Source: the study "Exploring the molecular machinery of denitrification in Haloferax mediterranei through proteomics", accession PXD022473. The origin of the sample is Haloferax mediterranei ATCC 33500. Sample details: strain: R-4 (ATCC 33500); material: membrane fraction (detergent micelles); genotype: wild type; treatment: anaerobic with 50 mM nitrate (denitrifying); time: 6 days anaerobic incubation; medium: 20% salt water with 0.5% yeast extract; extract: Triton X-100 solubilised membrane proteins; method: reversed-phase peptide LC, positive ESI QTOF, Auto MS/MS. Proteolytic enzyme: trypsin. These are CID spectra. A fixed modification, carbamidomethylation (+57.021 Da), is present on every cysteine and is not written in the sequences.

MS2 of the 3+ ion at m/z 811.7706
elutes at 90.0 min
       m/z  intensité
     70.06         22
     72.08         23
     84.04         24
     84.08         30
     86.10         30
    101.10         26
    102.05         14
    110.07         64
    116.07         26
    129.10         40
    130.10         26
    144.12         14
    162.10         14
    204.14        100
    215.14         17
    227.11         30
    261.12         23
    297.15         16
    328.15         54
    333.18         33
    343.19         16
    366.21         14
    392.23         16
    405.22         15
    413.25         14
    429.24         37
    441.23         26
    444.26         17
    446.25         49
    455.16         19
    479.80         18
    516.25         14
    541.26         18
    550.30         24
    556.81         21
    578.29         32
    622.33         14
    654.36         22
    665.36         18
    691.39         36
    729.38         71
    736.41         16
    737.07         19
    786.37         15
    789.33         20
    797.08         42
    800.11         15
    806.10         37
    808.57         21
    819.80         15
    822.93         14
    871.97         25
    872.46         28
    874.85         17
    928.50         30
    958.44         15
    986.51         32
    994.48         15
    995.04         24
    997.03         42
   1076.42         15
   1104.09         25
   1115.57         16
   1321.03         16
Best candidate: PETIHIVTLADTGVEKPADLEGK (confidence 0.99)
Modified residues: none; Molecular formula: C107H177N27O37; Calculated monoisotopic mass: 2432.2799 Da; Error: +4.1 ppm; Cleavages seen: 12 of 22; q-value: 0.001; Specificity: one end was not made by the enzyme
Fragment matches:
* 204.14 = y2 +GK
* 333.18 = y3 +E
* 446.25 = y4 +L
* 729.38 = y7 +PAD
* 429.24 = y8++ +K
* 986.51 = y9 +E
* 622.33 = y12++ +TGV
* 871.97 = y17++
* 928.50 = y18++ +I
* 997.03 = y19++ +H
* 1104.09 = y21++ +TI
* 227.11 = b2 +PE
* 328.15 = b3 +T
* 441.23 = b4 +I
* 578.29 = b5 +H
* 691.39 = b6 +I
* 1115.57 = b21++
* 129.10 = y1-H2O
* 550.30 = a5
* 806.10 = precursor-NH3+++
* 70.06 = imm. P
* 72.08 = imm. V
* 84.08 = imm. K-NH3
* 86.10 = imm. L/I
* 102.05 = imm. E
* 110.07 = imm. H